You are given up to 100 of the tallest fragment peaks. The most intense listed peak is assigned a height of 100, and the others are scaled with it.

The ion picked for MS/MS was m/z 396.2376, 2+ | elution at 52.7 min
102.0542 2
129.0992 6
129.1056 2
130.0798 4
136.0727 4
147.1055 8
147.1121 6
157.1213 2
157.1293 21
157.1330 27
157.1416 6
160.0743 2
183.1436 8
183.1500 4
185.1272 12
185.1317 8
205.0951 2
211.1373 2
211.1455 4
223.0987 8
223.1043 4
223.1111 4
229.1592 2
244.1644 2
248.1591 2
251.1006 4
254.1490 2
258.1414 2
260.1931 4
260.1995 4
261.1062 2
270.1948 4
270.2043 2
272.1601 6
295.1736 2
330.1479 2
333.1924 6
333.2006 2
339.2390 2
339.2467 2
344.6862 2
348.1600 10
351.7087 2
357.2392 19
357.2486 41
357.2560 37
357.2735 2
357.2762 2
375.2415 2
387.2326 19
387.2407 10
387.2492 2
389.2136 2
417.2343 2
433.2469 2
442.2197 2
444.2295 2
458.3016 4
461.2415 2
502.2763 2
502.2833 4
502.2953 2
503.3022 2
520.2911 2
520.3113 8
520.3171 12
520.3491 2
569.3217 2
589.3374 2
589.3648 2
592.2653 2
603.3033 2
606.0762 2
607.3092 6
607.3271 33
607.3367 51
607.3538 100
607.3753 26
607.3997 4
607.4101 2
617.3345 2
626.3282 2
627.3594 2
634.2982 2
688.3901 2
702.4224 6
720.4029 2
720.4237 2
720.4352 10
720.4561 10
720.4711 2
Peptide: ALSYPIK
Certainty: firm, 99%
Modified residues: none; Molecular formula: C38H62N8O10; Error: +2.2 ppm; Matched intensity: 29%; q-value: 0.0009
Assigned peaks:
| m/z | ion |
|---|---|
| 607.3367 | y(5)+ |
| 357.2486 | y(3)+ |
| 157.1330 | a(2)+ |
| 387.2326 | parent-H2O++ |
| 185.1272 | b(2)+ |
| 520.3113 | y(4)+ |
| 147.1121 | y(1)+ |
| 272.1601 | b(3)+ |
| 702.4224 | y(6)-H2O+ |
| 260.1995 | y(2)+ |
| 244.1644 | a(3)+ |
| 254.1490 | b(3)-H2O+ |
| 295.1736 | y(5)-H2O++ |
| 339.2390 | y(3)-H2O+ |
| 351.7087 | y(6)-H2O++ |
| 589.3374 | y(5)-H2O+ |
| 627.3594 | b(6)-H2O+ |
| 720.4237 | y(6)+ |

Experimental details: Sampled organism(s): Chlamydomonas reinhardtii. The protease used was trypsin. Data acquired on TripleTOF 5600.